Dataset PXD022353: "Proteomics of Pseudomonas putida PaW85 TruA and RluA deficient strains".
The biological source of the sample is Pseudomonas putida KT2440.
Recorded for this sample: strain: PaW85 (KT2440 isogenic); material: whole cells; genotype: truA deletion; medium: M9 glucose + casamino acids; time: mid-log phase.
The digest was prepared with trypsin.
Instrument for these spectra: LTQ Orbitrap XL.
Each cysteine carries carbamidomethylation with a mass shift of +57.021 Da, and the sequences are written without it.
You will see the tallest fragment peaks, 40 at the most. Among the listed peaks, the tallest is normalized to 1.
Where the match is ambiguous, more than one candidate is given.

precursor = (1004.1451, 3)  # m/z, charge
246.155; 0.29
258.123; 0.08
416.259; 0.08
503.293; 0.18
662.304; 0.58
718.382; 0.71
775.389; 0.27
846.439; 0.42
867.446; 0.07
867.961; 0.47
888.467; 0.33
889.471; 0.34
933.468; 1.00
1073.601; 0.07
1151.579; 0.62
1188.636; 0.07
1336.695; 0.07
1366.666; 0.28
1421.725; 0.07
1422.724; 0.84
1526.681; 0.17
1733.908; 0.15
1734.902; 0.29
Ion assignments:
m/z 246.155: y2
m/z 258.123: int. WA
m/z 416.259: y4
m/z 503.293: y5
m/z 718.382: y7
m/z 846.439: y8
m/z 933.468: y9
m/z 1151.579: y11
m/z 1366.666: y13
m/z 1526.681: y14
Leading candidate: TWAESNQLADLAALCSQFASQSQSGIAR
Confidence: fairly high, 90%
Calculated mass: 3009.4250 Da
Explained intensity: 51%
Backbone bonds with an ion: 9 of 27
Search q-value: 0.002
Taxon: Pseudomonas putida
Residues whose order the peaks leave open: T1-L14, S16-Q17, F18-A19, S22-Q23, G25-I26, A27-R28